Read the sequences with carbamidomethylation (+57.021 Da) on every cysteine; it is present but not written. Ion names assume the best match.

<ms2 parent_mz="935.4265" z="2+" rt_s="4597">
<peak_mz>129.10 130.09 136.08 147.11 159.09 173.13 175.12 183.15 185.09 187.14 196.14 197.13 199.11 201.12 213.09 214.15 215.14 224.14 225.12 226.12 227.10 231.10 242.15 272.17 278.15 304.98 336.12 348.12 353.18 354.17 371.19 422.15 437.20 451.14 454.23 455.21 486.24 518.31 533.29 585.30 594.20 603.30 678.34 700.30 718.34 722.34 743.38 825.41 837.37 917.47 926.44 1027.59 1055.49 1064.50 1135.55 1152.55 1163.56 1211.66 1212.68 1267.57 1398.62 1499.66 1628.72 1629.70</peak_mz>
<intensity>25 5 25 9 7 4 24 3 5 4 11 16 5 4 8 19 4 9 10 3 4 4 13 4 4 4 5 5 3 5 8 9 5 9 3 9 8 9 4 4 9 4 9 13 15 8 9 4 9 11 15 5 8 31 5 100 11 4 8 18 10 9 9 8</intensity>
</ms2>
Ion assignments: 175.12 y1 | 518.31 y4 | 678.34 y5 | 825.41 y6 | 1055.49 y8 | 1152.55 y9 | 1267.57 y10 | 1398.62 y11 | 1499.66 y12 | 1628.72 y13 | 242.15 b2 | 371.19 b3 | 224.14 b2-H2O | 225.12 b2-NH3 | 353.18 b3-H2O | 354.17 b3-NH3 | 454.23 b4-H2O | 455.21 b4-NH3 | 700.30 b6-H2O | 214.15 a2 | 185.09 int(DP-CO) | 199.11 int(PE-CO) | 213.09 int(DP) | 227.10 int(PE) | 231.10 int(ET) | 348.12 int(TMD)
Likeliest peptide: QLETMDPETFCPFVR
Chance of being right: 0.99
Modified residues: only the fixed ones
Calculated mass: 1868.8437 Da
Precursor mass error: -2.8 ppm
Explained intensity: 50%
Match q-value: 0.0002
Protein: BTB domain-containing protein (DPMN_001669, A0A9D4MK78)
Position in protein: 123-137
Protein's organism: Dreissena polymorpha
Residues the ladder does not order: Q1-L2, E8-T9, P12-V14

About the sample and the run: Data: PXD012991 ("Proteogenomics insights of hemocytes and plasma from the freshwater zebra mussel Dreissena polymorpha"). The specimen is from Dreissena polymorpha. Proteogenomic study of zebra mussel hemolymph combining RNA-seq-derived protein databases with shotgun proteomics to discover immune proteins in hemocytes and plasma. Four hemolymph-derived protein samples were analysed. Protein cleavage by trypsin. These spectra were measured on Q Exactive.